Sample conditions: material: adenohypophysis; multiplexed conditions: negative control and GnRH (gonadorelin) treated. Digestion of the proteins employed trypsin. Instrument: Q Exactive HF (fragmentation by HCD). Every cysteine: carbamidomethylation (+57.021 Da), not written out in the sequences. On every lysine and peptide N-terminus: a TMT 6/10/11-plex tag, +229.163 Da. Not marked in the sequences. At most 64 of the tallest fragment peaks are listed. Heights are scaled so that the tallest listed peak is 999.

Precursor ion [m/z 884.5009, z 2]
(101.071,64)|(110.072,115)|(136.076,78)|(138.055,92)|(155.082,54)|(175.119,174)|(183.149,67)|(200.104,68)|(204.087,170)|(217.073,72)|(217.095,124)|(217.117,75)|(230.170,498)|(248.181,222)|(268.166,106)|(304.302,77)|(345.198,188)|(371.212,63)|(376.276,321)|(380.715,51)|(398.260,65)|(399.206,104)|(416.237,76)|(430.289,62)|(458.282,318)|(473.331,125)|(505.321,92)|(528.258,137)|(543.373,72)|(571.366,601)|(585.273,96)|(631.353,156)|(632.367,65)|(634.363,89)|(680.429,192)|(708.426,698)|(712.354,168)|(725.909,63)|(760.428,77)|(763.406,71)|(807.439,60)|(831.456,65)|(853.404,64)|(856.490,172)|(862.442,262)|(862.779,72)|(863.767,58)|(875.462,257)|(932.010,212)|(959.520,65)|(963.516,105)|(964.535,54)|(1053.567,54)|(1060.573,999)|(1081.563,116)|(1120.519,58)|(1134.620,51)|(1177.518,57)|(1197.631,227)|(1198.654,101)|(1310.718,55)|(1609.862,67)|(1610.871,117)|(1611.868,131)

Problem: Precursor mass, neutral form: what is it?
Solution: Evaluating 2 × (m/z − 1.00728) gives 1766.987 Da.

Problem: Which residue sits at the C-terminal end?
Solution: Lysine, K.

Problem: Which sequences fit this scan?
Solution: DLLHPSLEEEK
Estimated probability: 0.99
Alternative assignments: nothing close

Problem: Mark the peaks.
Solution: 1060.573 y7 | 708.426 b4 | 571.366 b3 | 230.170 whole tag | 376.276 y1 | 458.282 b2 | 1197.631 y8 | 680.429 a4 | 345.198 b1 | 110.072 immonium H | 963.516 y6 | 505.321 y2 | 634.363 y3 | 543.373 a3 | 763.406 y4 | 430.289 a2 | 1310.718 y9

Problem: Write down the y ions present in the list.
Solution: y1, y2, y3, y4, y6, y7, y8 and y9.

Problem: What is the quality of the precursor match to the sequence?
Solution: Computed m/z 884.4983, giving +3.0 ppm error.